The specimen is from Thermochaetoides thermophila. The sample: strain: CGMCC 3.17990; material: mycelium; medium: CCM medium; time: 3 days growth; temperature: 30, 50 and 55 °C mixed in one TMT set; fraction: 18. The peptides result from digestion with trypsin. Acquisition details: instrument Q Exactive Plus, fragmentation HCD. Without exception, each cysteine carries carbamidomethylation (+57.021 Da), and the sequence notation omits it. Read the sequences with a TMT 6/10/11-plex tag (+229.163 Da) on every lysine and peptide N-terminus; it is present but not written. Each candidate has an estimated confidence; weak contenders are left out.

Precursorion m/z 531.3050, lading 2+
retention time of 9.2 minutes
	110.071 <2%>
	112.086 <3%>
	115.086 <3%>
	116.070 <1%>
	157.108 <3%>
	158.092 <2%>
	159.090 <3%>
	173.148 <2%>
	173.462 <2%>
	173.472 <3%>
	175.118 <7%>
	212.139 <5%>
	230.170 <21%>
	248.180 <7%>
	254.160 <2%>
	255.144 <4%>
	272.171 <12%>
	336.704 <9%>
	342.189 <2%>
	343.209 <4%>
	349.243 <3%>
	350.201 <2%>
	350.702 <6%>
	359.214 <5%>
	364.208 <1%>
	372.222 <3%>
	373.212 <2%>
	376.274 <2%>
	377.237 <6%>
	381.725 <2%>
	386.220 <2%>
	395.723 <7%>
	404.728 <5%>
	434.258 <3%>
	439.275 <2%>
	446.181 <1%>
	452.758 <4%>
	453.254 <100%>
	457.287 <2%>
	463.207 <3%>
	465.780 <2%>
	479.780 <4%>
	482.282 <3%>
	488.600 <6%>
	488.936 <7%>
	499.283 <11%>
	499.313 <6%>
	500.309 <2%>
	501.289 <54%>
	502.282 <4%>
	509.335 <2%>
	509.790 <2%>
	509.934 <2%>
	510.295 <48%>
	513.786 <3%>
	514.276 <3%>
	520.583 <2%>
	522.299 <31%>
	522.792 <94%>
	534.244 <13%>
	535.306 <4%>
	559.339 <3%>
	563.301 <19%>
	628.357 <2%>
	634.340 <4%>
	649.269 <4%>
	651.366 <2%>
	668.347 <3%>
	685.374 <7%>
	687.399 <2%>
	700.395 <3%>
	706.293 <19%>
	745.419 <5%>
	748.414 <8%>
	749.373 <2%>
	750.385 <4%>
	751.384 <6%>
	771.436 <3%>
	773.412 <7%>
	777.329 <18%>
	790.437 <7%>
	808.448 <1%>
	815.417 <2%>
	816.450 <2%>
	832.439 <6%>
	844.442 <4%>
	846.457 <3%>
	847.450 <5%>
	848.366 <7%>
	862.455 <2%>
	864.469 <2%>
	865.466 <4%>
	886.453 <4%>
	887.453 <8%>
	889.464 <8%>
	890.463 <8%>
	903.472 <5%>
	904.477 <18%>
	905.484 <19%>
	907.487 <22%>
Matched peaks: 112.086 (immonium R-NH3), 157.108 (y1-H2O), 158.092 (y1-NH3), 175.118 (y1), 230.170 (cleaved tag), 254.160 (y2-H2O), 255.144 (y2-NH3), 272.171 (y2), 349.243 (a1), 377.237 (b1), 395.723 (b5++), 434.258 (b2), 482.282 (y4-NH3), 499.313 (y4), 522.299 (precursor-H2O++), 522.792 (precursor-NH3++), 535.306 (a3), 563.301 (b3), 628.357 (y5), 634.340 (b4), 668.347 (y6-NH3), 685.374 (y6), 773.412 (b5-NH3), 790.437 (b5)
Best hit: FGEARPR
Estimated probability: 99%
Modified residues: only the fixed ones; Formula: C44[13C]4H77N14[15N]O12; Precursor mass error: -2.5 ppm; Share of listed intensity explained: 32%; Bond coverage: 6 of 6; Protein match: Putative GTP binding protein (CTHT_0061230, G0SF92); Protein's organism: Chaetomium thermophilum; Measured neutral mass: 1060.595 Da